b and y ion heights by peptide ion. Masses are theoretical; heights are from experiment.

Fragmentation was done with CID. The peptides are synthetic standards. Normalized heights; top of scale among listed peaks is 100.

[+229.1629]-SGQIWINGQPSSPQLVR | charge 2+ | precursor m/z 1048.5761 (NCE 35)
317.2022	2	b(1)
374.2237	6	b(2)
387.2714	2	y(3)
502.2823	39	b(3)
506.2827	2	y(9)²⁺
515.3300	1	y(4)
612.3828	20	y(5)
615.3663	41	b(4)
648.3569	2	y(12)²⁺
699.4148	9	y(6)
741.3966	2	y(13)²⁺
786.4468	5	y(7)
797.9387	2	y(14)²⁺
801.4457	56	b(5)
883.4996	100	y(8)
890.4786	4	y(16)²⁺
914.5297	39	b(6)
1011.5582	13	y(9)
1028.5726	20	b(7)
1068.5796	29	y(10)
1085.5941	12	b(8)
1182.6226	62	y(11)
1213.6527	67	b(9)
1295.7067	41	y(12)
1310.7054	2	b(10)
1397.7374	5	b(11)
1481.7859	48	y(13)
1484.7695	11	b(12)
1594.8700	12	y(14)
1709.8809	1	b(14)
1722.9286	3	y(15)
1779.9501	6	y(16)
1822.9650	2	b(15)
1922.0333	10	b(16)

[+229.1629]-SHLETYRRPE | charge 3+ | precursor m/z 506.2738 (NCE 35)
148.0604	2	y(1)
227.6342	5	b(2)²⁺
245.1132	13	y(2)
279.1613	2	y(4)²⁺
284.1762	9	b(3)²⁺
317.2022	5	b(1)
348.6975	25	b(4)²⁺
360.6930	11	y(5)²⁺
399.2214	6	b(5)²⁺
401.2143	4	y(3)
411.2169	100	y(6)²⁺
454.2611	49	b(2)
475.7382	8	y(7)²⁺
480.7531	13	b(6)²⁺
532.2802	4	y(8)²⁺
557.3154	1	y(4)
558.8036	6	b(7)²⁺
567.3452	10	b(3)
600.8096	9	y(9)²⁺
636.8541	11	b(8)²⁺
685.3806	3	b(9)²⁺
696.3878	34	b(4)
720.3787	15	y(5)
797.4355	1	b(5)
950.4690	1	y(7)

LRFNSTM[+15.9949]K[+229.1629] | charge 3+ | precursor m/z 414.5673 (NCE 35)
262.1592	93	y(2)²⁺
266.1555	2	b(4)²⁺
270.1924	9	b(2)
309.6715	42	b(5)²⁺
312.6830	51	y(3)²⁺
356.1991	20	y(4)²⁺
360.1954	60	b(6)²⁺
376.2757	82	y(1)
417.2609	4	b(3)
433.7131	18	b(7)²⁺
486.7547	11	y(6)²⁺
523.3112	100	y(2)
531.3038	13	b(4)
618.3358	13	b(5)
719.3835	29	b(6)